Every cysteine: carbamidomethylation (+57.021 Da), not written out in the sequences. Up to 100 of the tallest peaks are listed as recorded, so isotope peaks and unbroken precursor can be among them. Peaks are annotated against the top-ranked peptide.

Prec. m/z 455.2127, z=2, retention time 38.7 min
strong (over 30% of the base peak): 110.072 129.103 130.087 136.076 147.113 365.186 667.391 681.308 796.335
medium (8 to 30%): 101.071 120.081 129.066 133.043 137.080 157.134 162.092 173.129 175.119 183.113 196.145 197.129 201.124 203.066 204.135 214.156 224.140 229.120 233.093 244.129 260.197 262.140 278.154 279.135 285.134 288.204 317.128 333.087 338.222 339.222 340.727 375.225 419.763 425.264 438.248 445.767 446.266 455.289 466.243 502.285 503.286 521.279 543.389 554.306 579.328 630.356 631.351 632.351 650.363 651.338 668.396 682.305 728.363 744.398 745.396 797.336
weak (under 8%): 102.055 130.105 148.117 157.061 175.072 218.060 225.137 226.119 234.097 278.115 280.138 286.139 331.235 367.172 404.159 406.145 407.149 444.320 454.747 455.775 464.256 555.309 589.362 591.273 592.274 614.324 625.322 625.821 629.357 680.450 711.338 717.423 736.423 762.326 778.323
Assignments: y1 +K at 147.113; y2 +M at 278.154; y3 +S at 365.186; y4 +V at 464.256; y5 +G at 521.279; y6 +C at 681.308; y7 +D at 796.335; b2 +LD at 229.120; y1-H2O at 129.103; y1-NH3 at 130.087; y7-H2O at 778.323; a2 at 201.124; internal GVS-H2O at 226.119; internal GVS at 244.129; internal CGV at 317.128; internal DCG at 333.087; internal CGVS at 404.159; C(cam) immonium at 133.043; y1-H2O 13C at 130.105; y1 13C at 148.117; y7 13C at 797.336
Plausible peptides: {"LDCGVSMK": 0.99}
PTMs: only the fixed ones; Formula: C36H64N10O13S2; Theoretical neutral mass: 908.4096 Da; Precursor error: +1.4 ppm; Explained intensity: 36%; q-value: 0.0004; Source protein: Voltage-dependent anion-selective channel protein 3 (101739703, A0A8R2APP9); Taxon: Bombyx mori; Precursor neutral mass: 908.411 Da; Order not shown by the fragments: none
Probably co-isolated: AGTHVLAIK [z=2] - b2 at 129.066; y2 at 260.197; y3 at 331.235; b4 at 367.172; y4 at 444.320; b5 at 466.243; y5 at 543.389; b6 at 579.328; b7 at 650.363; y6 at 680.450

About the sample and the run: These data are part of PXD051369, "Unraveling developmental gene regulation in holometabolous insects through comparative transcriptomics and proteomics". The sample comes from Bombyx mori. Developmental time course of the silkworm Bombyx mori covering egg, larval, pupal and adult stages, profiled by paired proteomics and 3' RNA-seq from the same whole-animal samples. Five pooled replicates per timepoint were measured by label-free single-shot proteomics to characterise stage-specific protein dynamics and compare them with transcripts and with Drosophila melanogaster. Conditions of this sample: material: whole animal; time: pupa, day 3 post-pupation; stage: pupa. Digestion of the proteins employed trypsin. Precursors were fragmented using HCD; instrument: Orbitrap Exploris 480.